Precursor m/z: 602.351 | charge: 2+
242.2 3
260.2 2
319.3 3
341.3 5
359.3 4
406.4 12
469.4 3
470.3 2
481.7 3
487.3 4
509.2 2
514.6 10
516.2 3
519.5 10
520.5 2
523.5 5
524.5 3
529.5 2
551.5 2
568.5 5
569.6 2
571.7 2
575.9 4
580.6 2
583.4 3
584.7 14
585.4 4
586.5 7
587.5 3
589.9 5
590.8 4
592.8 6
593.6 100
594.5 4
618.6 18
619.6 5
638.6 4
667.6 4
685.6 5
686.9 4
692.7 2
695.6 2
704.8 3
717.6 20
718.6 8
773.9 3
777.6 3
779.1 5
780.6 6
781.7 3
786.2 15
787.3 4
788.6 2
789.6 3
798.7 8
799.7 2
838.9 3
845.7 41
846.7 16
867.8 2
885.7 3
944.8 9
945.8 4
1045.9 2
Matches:
1. TGTVQVVISTAK [very strong]
PTMs: none
Calculated mass: 1202.6871 Da
Bond coverage: 8 of 11
Residues whose order the peaks leave open: T1-G2, T10-K12
Ions assigned: 593.6 -> prec-H2O^2+ | 845.7 -> y8 | 717.6 -> y7 | 618.6 -> y6 | 846.7 -> y8 isotope | 406.4 -> y4 | 519.5 -> y5 | 514.6 -> y10-H2O^2+ | 944.8 -> y9 | 798.7 -> b8 | 718.6 -> y7 isotope | 586.5 -> b6 | 780.6 -> b8-H2O | 341.3 -> b4-H2O | 523.5 -> y10^2+ | 619.6 -> y6 isotope | 685.6 -> b7 | 568.5 -> b6-H2O | 359.3 -> b4 | 487.3 -> b5 | 945.8 -> y9 isotope | 667.6 -> b7-H2O | 469.4 -> b5-H2O | 319.3 -> y3 | 242.2 -> b3-H2O | 885.7 -> b9 | 587.5 -> b6 isotope | 799.7 -> b8 isotope | 1045.9 -> y10 | 520.5 -> y5 isotope

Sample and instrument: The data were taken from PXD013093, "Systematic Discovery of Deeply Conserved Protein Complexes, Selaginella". The sample material stems from Selaginella moellendorffii. Recorded for this sample: run type: fraction series; material: green tissue; extract: native protein extract, size exclusion chromatography; fraction: SEC fraction 26. For digestion, trypsin was used. Instrument: Orbitrap Fusion Lumos. MS2 resolution: low (0.5 m/z tolerance).